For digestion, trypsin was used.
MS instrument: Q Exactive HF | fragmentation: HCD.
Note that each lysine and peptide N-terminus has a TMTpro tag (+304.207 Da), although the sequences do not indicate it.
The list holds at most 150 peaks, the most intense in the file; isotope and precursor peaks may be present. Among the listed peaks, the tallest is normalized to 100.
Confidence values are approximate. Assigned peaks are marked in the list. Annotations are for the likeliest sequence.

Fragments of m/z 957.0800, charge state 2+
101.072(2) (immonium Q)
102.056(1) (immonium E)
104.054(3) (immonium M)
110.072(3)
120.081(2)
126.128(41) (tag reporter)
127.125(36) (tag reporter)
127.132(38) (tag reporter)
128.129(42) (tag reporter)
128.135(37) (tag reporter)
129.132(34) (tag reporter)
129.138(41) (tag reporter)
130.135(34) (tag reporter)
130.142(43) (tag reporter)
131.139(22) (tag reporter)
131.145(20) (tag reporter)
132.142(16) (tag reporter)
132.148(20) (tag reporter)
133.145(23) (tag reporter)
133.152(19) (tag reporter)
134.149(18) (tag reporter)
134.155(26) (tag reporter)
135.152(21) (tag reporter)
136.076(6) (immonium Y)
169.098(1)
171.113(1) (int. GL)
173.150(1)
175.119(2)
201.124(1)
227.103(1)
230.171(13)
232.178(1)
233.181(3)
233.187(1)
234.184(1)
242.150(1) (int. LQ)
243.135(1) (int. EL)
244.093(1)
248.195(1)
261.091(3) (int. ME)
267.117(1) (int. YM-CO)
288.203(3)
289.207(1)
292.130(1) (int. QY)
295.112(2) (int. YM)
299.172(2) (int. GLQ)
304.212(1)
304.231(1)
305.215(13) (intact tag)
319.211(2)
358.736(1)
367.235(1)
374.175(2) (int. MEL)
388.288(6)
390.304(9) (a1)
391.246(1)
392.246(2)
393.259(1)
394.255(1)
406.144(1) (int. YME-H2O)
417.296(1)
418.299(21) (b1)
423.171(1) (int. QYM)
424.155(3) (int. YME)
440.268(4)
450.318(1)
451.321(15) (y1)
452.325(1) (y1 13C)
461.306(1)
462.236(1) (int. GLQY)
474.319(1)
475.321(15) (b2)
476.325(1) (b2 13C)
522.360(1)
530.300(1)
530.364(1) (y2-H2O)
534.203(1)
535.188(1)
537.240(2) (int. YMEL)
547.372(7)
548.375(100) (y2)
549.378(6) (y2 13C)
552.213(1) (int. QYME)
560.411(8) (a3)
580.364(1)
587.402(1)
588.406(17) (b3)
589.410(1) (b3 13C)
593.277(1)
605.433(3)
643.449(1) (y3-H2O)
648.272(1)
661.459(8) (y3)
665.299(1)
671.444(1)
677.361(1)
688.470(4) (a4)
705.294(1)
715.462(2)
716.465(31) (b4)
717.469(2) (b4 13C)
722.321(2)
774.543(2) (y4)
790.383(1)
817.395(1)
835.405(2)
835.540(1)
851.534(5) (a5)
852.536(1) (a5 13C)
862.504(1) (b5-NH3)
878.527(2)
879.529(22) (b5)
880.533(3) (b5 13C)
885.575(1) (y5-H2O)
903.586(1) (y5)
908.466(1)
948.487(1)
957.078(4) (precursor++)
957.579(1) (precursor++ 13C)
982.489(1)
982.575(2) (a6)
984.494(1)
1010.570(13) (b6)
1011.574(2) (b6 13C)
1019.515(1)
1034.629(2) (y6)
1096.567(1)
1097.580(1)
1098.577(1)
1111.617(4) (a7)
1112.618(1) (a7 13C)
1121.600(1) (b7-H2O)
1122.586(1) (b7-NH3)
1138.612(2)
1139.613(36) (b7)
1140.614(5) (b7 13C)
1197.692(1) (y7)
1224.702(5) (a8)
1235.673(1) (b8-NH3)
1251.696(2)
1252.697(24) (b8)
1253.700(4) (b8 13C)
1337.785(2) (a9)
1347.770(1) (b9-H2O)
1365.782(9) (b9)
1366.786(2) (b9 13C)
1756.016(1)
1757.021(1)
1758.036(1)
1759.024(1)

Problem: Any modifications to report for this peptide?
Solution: No.

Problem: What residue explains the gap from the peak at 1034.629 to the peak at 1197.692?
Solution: The match is tyrosine (Y): gap 163.063, residue mass 163.063.

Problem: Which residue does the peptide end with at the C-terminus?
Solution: K = lysine.

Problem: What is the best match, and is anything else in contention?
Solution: LGLQYMELIPK (99%)

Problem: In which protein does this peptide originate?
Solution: LIM and cysteine-rich domains protein 1 (Lmcd1, Q8VEE1), residues 129 to 139.

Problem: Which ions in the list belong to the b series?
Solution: b1, b2, b3, b4, b5, b6, b7, b8 and b9.

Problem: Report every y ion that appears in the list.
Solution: y1, y2, y3, y4, y5, y6 and y7.

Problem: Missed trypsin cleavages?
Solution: No, none.